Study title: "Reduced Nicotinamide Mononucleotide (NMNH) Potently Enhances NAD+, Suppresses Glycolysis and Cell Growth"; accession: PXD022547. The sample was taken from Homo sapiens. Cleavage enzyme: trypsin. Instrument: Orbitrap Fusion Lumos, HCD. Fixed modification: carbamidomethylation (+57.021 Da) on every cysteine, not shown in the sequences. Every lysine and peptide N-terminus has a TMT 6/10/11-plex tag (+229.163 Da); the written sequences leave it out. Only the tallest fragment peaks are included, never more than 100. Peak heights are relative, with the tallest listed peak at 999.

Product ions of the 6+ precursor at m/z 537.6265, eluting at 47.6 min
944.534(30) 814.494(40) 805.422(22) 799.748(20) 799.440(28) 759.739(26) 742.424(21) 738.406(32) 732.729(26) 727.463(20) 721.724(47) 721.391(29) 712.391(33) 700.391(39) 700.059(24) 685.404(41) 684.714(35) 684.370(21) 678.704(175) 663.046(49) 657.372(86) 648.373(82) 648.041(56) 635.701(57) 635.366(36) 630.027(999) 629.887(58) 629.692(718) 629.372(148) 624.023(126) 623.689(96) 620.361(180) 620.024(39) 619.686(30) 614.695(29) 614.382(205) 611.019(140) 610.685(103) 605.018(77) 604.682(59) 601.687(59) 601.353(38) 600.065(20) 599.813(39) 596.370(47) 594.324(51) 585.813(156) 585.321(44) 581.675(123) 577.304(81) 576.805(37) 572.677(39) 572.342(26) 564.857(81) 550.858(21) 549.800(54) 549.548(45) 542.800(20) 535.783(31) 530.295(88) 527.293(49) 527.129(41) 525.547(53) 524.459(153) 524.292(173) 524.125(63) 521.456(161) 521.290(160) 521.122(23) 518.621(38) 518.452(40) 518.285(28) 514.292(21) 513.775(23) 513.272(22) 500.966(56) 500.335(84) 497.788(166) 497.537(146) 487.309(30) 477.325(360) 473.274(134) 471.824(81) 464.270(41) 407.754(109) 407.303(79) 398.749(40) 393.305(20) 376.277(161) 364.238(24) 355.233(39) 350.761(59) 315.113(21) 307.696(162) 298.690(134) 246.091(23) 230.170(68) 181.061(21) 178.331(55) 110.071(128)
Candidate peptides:
* KLLEGEESRLESGM[Oxidation]QNMSIHTK - 80%
* KLLEGEESRLESGMQNM[Oxidation]SIHTK - 15%
The fragments leave the site open.
Observed mass: 3219.715 Da
What each peak is (first sequence): 110.071: imm H, 230.170: cleaved tag, 246.091: int NM, 298.690: y3-H2O++, 307.696: y3++, 350.761: b2++, 355.233: y4-H2O++, 364.238: y4++, 376.277: y1, 398.749: y5-H2O++, 407.303: b3++, 407.754: y5++, 464.270: y6-H2O++, 471.824: b4++, 473.274: y6++, 477.325: y2, 500.335: b5++, 500.966: b9+++, 521.290: y7-H2O++, 530.295: y7++, 564.857: b6++, 581.675: b11+++, 585.321: y8-H2O++, 585.813: y8-NH3++, 594.324: y8++, 596.370: y3-H2O, 610.685: b12+++, 611.019: b12+++ M+1, 614.382: y3, 629.372: b7++, 629.692: b13+++, 630.027: b13+++ M+1, 678.704: b14+++, 721.391: b15+++, 721.724: b15+++ M+1, 727.463: y4, 742.424: b9-NH3++, 814.494: y5